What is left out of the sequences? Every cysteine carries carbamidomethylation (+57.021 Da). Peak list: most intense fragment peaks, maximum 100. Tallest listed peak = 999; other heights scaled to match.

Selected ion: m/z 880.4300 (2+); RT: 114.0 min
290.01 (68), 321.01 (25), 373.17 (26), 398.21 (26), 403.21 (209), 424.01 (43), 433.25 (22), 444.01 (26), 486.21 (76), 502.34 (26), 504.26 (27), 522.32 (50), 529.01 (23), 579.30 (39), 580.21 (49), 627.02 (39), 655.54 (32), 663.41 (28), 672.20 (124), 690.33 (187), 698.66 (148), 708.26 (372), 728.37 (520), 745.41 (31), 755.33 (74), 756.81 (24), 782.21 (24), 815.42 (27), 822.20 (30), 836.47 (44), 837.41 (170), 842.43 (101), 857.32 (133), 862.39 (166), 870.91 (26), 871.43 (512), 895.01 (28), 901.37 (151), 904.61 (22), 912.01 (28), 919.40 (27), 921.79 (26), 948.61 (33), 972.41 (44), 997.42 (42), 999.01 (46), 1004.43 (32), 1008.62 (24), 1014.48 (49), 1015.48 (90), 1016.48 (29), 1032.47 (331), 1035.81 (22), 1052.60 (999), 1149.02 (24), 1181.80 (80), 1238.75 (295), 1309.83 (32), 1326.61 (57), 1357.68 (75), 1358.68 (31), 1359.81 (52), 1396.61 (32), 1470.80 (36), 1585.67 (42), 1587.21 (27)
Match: YSLSAGEPLNPEVIDR, very high
Modifications: none | Chemical formula: C77H122N20O27 | Bonds covered: 10 of 15 | Stretches of unproven order: Y1-L3, S4-A5, P8-L9, P11-E12
Peak annotations:
- y2, 290.01
- y3, 403.21
- b4-H2O, 433.25
- y4, 502.34
- b5-H2O, 504.26
- b5, 522.32
- b6, 579.30
- b7-H2O, 690.33
- y13++, 698.66
- b7, 708.26
- y6, 728.37
- y7, 842.43
- parent-H2O++, 871.43
- b10-H2O, 1014.48
- b10-NH3, 1015.48
- b10-NH3 iso1, 1016.48
- b10, 1032.47
- y9, 1052.60
- y11, 1238.75
- b13, 1357.68
- b13 iso1, 1358.68
- y13, 1396.61
- b14, 1470.80
- b15, 1585.67

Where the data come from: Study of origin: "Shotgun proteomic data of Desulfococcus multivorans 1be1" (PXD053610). Derived from Desulfococcus multivorans DSM 2059. Proteolysis was carried out with trypsin. The data come from Bruker Daltonics amaZon series. Fragment masses are of low resolution, good to about 0.5 m/z.